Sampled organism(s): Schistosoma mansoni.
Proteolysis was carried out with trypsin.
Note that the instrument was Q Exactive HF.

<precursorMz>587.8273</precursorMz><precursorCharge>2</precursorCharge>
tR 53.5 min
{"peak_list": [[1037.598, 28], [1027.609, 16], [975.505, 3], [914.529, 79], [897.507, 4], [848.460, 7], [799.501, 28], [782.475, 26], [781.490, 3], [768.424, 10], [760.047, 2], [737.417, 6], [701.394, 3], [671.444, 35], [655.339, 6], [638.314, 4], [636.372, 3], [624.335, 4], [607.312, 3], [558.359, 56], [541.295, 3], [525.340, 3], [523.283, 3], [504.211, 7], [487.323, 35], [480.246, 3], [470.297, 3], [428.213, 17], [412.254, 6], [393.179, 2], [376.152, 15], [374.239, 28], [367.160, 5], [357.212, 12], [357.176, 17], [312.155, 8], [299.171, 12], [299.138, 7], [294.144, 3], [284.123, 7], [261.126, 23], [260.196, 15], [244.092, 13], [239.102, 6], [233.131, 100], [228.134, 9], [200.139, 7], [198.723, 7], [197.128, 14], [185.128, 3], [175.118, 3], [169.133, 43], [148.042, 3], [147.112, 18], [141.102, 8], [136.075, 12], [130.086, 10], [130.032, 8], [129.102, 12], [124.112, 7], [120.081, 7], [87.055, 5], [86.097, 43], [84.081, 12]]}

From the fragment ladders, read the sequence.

Charge 2+ and m/z 587.8273 put the neutral mass of the precursor at 1173.640 Da.

The y-ion series, read from the C-terminus, with a start of 19.018 (water plus a proton):
y1 147.112: +128.094 = K
y2 260.196: +113.084 = L/I
y3 374.239: +114.043 = N
y4 487.323: +113.084 = L/I
y5 558.359: +71.036 = A
y6 671.444: +113.085 = L/I
y7 799.501: +128.057 = Q
y8 914.529: +115.028 = D
y9 1027.609: +113.080 = L/I
From: last y ion; to: whole peptide (MH+); difference: 147.04 = M(+15.99)

b series | from N-terminus | start H+ (1.007):
b2 261.126: +260.119 = a gap that may be L/I + M(+15.99), or P + Y (this step gives no order)
b3 376.152: +115.026 = D
b4 504.211: +128.059 = Q

The match is M[Oxidation]LDQLALNLK (calculated mass 1173.643 Da). Note that the steps do not separate L from I.

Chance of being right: 99%
Matched peaks: 84.081: imm K-NH3, 86.097: imm L/I, 87.055: imm N, 129.102: y_1-H2O, 130.086: y_1-NH3, 147.112: y_1, 185.128: int(LA), 197.128: b_2-CH4SO, 200.139: int(LN-CO), 228.134: int(LN), 233.131: a_2, 244.092: int(DQ), 260.196: y_2, 261.126: b_2, 299.171: int(ALN), 312.155: b_3-CH4SO, 357.176: int(LDQ), 357.212: y_3-NH3, 374.239: y_3, 376.152: b_3, 412.254: int(LALN), 428.213: int(DQLA), 470.297: y_4-NH3, 487.323: y_4, 504.211: b_4, 558.359: y_5, 624.335: b_6-CH4SO, 671.444: y_6, 737.417: b_7-CH4SO, 782.475: y_7-NH3, 799.501: y_7, 897.507: y_8-NH3, 914.529: y_8, 1027.609: y_9